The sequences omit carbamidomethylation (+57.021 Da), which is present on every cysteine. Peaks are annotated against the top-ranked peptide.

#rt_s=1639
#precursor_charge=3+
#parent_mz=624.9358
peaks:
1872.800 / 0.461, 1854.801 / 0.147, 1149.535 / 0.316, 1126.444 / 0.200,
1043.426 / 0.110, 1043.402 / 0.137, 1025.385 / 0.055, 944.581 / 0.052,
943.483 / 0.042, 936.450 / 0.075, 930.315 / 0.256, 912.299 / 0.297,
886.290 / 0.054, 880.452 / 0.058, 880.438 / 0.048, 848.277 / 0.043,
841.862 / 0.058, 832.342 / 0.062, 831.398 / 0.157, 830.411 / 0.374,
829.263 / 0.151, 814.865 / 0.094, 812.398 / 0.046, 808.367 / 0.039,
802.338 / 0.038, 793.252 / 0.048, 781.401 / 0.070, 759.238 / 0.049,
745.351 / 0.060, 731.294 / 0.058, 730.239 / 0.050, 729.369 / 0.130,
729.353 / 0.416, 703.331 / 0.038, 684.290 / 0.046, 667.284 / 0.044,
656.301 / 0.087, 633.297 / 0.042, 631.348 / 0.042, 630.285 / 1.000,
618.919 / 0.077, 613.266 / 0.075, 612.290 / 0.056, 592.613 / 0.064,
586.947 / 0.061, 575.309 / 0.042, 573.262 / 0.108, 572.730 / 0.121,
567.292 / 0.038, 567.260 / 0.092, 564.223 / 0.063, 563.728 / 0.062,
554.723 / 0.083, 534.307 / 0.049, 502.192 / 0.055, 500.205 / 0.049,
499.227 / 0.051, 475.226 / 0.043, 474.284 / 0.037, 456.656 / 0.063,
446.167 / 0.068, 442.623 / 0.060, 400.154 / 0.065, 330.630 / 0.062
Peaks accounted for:
573.262	y5
630.285	y6 +G
729.353	y7 +V
943.483	y9 +LT
829.263	b6
930.315	b7 +T
1043.402	b8 +L
572.730	b9²⁺ +T
330.630	b5-H3PO4²⁺
731.294	b6-H3PO4
832.342	b7-H3PO4
912.299	b7-H2O
456.656	b7-H2O²⁺
1025.385	b8-H2O
1126.444	b9-H2O
814.865	b15-H3PO4²⁺
1872.800	prec
ID: HLS(+79.97)PY(+79.97)ATLTVGDSSHK
Reliability: firm
Calculated mass: 1871.7856 Da
Intensity explained: 51%
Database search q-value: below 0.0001
Protein: Extended synaptotagmin-1 (ESYT1, Q9BSJ8)
Location: 818-833
Taxon: Homo sapiens
Precursor neutral mass: 1871.786 Da

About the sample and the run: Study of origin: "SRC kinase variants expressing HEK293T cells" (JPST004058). The sample under study is from Homo sapiens. The sample: strain: HEK293T; material: cell lysate; extract: TiO2 phosphopeptide enrichment. Protease for the digest: trypsin.